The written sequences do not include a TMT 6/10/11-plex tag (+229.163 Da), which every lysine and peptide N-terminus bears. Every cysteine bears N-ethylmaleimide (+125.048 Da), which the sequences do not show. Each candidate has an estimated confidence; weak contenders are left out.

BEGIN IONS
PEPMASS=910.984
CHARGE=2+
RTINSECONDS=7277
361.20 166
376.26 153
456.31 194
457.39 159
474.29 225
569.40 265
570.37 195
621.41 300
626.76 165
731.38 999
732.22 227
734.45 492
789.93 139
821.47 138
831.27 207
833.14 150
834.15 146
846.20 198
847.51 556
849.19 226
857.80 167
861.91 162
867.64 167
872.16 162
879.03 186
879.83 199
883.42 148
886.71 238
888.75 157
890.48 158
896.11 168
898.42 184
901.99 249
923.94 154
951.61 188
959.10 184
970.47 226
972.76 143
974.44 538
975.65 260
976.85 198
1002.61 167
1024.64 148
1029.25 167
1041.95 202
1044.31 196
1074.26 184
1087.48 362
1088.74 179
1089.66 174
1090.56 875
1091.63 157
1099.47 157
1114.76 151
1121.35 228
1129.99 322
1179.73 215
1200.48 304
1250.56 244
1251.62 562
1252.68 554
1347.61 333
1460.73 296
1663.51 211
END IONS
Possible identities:
1) MLFLLGADGGCITR (0.99)
Formula: C78[13C]4H134N19[15N]O22S2
Backbone bonds with an ion: 6 of 13
From protein: NADH-ubiquinone oxidoreductase 75 kDa subunit, mitochondrial (Ndufs1, Q91VD9)
Residues: 544-557
Protein's organism: Mus musculus
Residues the ladder does not order: G6-D8, G9-R14
Identified fragments:
- 731.38: y6+
- 1090.56: b8+
- 847.51: b5+
- 974.44: y9+
- 734.45: b4+
- 1087.48: y10+
- 1347.61: y12+
- 1200.48: y11+
- 621.41: b3+
- 1460.73: y13+
- 901.99: parent-H2O++
- 732.22: y6+ M+1
- 474.29: b2+
- 456.31: b2-H2O+
- 361.20: b1+
- 1091.63: b8+ M+1

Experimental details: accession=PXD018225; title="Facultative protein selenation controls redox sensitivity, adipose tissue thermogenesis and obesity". The analysed material came from Mus musculus. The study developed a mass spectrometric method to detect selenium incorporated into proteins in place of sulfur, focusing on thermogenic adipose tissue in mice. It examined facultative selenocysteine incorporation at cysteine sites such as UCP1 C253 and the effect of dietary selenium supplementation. The proteins had been digested by trypsin. Fragmentation: CID; instrument: LTQ Orbitrap Velos. Fragments were measured at unit resolution, so match them within 0.5 m/z.